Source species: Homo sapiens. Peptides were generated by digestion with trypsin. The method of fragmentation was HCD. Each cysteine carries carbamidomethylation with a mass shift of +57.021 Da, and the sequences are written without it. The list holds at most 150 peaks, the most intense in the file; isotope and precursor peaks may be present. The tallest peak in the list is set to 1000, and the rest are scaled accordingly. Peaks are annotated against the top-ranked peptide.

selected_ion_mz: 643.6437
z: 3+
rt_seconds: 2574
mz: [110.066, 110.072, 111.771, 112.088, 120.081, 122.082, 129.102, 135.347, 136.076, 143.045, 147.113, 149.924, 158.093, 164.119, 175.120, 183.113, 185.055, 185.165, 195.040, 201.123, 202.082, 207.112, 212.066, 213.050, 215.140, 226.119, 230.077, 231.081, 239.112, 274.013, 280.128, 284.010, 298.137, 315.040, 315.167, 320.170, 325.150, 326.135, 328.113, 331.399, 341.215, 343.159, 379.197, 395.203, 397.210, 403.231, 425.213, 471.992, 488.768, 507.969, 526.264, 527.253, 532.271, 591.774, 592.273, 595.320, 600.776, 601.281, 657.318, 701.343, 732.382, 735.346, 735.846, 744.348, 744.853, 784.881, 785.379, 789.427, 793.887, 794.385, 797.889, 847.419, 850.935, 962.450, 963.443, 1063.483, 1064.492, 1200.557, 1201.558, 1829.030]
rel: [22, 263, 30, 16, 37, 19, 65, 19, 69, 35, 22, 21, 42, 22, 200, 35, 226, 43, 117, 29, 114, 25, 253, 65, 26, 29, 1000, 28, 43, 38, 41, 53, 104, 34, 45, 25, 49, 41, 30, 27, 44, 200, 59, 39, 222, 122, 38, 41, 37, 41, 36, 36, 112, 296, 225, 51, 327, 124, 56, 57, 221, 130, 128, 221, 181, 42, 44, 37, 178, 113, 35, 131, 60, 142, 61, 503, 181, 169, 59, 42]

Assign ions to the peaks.
- 110.072: imm(H)
- 112.088: imm(R-NH3)
- 158.093: y1-NH3
- 175.120: y1
- 183.113: int(SI-H2O)
- 201.123: int(SI)
- 202.082: a2
- 212.066: b2-H2O
- 213.050: b2-NH3
- 230.077: b2
- 231.081: b2 isotope
- 239.112: int(HT)
- 315.167: a3
- 325.150: b3-H2O
- 326.135: b3-NH3
- 343.159: b3
- 403.231: y3
- 425.213: b8-NH3 2+
- 532.271: y4
- 591.774: y10-H2O 2+
- 592.273: y10-H2O 2+ isotope
- 600.776: y10 2+
- 601.281: y10 2+ isotope
- 657.318: y11 2+
- 732.382: y6
- 735.346: y13-H2O 2+
- 735.846: y13-H2O 2+ isotope
- 744.348: y13 2+
- 744.853: y13 2+ isotope
- 784.881: y14-H2O 2+
- 785.379: y14-NH3 2+
- 793.887: y14 2+
- 794.385: y14 2+ isotope
- 847.419: y7
- 962.450: y8
- 1063.483: y9
- 1064.492: y9 isotope
- 1200.557: y10
- 1201.558: y10 isotope

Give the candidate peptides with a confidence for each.
DNLVSSIHTDDSLEVER [confident]

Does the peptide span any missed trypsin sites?
None present.

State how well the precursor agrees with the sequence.
Taking 643.6447 as the calculated m/z, the error equals -1.6 ppm.

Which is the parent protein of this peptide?
Zinc finger MYM-type protein 4 (ZMYM4, Q5VZL5), residues 99 to 115.